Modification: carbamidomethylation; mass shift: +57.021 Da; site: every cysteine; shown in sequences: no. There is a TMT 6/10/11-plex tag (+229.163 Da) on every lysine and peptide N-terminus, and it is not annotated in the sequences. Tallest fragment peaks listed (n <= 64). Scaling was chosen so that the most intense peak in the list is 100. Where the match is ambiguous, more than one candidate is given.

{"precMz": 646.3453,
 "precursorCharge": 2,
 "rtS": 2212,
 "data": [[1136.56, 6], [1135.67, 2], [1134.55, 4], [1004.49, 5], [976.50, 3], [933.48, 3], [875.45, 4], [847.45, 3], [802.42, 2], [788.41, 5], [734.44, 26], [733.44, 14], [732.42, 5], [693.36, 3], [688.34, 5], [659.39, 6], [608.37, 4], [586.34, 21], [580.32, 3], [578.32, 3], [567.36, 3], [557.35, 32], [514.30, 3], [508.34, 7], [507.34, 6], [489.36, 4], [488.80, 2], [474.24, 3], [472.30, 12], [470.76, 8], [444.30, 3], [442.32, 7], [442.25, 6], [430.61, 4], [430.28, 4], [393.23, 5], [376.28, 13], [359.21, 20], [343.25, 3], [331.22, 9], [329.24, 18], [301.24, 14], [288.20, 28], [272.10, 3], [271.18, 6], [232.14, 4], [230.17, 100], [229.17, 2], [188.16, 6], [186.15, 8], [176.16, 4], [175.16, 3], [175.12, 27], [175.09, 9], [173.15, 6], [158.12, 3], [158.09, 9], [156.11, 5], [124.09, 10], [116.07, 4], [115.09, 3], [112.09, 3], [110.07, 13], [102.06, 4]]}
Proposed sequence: ELNW[+15.9949]SELR
Estimated confidence: 90%
PTMs: oxidation on W4
Theoretical neutral mass: 1290.6771 Da
Share of listed intensity explained: 47%
Cleavages seen: 7 of 7
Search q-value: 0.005
Fragment ions:
230.17  tag ion
288.20  y2
175.12  y1
586.34  b3
359.21  b1
472.30  b2
331.22  a1
158.09  y1-17
271.18  y2-17
788.41  b4
1004.49  b6
688.34  y5-18
875.45  b5
102.06  imm(E)
933.48  y7
976.50  a6
112.09  imm(R-17)
444.30  a2
847.45  a5

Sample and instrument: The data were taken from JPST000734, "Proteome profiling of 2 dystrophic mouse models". Species of origin: Mus musculus. Conditions of this sample: strain: C57BL/6 background; material: tibialis anterior muscle; health: mixed: healthy and Duchenne muscular dystrophy models; multiplexed genotypes: wild type, mdx, mdx52 (3 mice each); fraction: IEF fraction 43. Enzyme: trypsin. Acquisition: HCD on Q Exactive.